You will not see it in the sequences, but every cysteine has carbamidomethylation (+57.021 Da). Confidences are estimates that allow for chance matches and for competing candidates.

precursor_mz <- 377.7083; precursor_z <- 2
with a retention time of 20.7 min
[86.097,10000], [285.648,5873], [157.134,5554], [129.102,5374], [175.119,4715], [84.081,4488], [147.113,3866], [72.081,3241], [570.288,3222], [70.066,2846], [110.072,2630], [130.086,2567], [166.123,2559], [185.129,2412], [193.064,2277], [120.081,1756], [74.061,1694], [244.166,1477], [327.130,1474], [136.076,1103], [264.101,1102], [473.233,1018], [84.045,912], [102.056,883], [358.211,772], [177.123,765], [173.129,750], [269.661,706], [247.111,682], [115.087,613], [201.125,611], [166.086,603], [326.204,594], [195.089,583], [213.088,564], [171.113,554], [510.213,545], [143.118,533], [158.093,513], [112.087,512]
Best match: LAPDNPK
Estimated confidence: 0.99
Other contenders: none close
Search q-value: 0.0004
Protein's organism: Ectocarpus siliculosus
Neutral mass: 753.402 Da
Residues whose order the peaks leave open: L1-A2
Fragment matches:
[86.097,10000] <immonium L/I>, [285.648,5873] <y5 2+>, [157.134,5554] <a2>, [129.102,5374] <y1-H2O>, [175.119,4715] <?>, [84.081,4488] <immonium K-NH3>, [147.113,3866] <y1>, [72.081,3241] <?>, [570.288,3222] <y5>, [70.066,2846] <immonium P>, [110.072,2630] <?>, [130.086,2567] <y1-NH3>, [166.123,2559] <?>, [185.129,2412] <b2>, [193.064,2277] <?>, [120.081,1756] <?>, [74.061,1694] <?>, [244.166,1477] <y2>, [327.130,1474] <PDN internal>, [136.076,1103] <?>, [264.101,1102] <?>, [473.233,1018] <y4>, [84.045,912] <?>, [102.056,883] <?>, [358.211,772] <y3>, [177.123,765] <?>, [173.129,750] <?>, [269.661,706] <?>, [247.111,682] <?>, [115.087,613] <?>, [201.125,611] <?>, [166.086,603] <?>, [326.204,594] <?>, [195.089,583] <?>, [213.088,564] <PD internal>, [171.113,554] <?>, [510.213,545] <?>, [143.118,533] <?>, [158.093,513] <?>, [112.087,512] <?>

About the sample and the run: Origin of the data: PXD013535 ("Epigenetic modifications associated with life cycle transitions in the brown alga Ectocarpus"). Material from Ectocarpus siliculosus was analysed. The sample: strain: Ec32; material: histones from isolated nuclei; extract: acid-extracted histones, SDS-PAGE gel band, protease digest. Protein digestion was performed with trypsin. Mass spectrometer Q Exactive HF-X, fragmentation HCD.